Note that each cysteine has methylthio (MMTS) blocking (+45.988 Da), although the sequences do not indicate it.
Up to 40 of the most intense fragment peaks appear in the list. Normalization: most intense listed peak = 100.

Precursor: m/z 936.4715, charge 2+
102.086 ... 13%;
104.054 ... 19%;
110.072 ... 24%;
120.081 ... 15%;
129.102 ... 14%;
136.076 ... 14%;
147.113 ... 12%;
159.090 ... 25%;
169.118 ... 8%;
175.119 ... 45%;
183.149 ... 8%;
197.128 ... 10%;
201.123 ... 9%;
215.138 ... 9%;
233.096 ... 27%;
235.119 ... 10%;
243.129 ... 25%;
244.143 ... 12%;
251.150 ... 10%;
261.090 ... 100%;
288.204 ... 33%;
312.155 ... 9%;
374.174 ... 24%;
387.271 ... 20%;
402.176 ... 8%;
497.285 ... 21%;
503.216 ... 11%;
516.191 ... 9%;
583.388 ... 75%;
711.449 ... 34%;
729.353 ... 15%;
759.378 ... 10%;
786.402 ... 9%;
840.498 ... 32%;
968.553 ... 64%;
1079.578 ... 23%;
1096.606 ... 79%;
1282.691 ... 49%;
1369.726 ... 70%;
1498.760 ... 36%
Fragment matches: 175.119: y1, 288.204: y2, 387.271: y3, 583.388: y5, 711.449: y6, 840.498: y7, 968.553: y8, 1096.606: y9, 1282.691: y10, 1369.726: y11, 1498.760: y12, 261.090: b2, 374.174: b3, 503.216: b4, 1079.578: y9-NH3, 233.096: a2, 197.128: PV internal, 402.176: SWQ internal, 104.054: imm. M, 159.090: imm. W
Proposed sequence: MEIESWQQEQPVVLR
Posterior probability: 99%
Also possible: nothing close
Monoisotopic mass: 1870.9247 Da
Precursor mass error: +2.0 ppm
Explained intensity: 75%
Bond coverage: 12 of 14
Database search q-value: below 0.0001
Protein match: Zinc finger ZZ-type and EF-hand domain containing 1 (ZZEF1, A0A8V1AB20)
Residues: 1073-1087
Organism: Gallus gallus
Neutral mass: 1870.928 Da
Order taken from the database: M1-E2, P11-V12

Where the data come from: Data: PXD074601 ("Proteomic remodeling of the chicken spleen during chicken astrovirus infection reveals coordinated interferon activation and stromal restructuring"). The sample analysed here came from Gallus gallus. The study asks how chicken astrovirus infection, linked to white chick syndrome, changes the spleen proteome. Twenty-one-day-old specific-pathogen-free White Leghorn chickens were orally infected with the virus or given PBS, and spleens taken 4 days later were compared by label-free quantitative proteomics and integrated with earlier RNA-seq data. Proteins were subjected to digestion with trypsin. The peptides were measured on Q Exactive.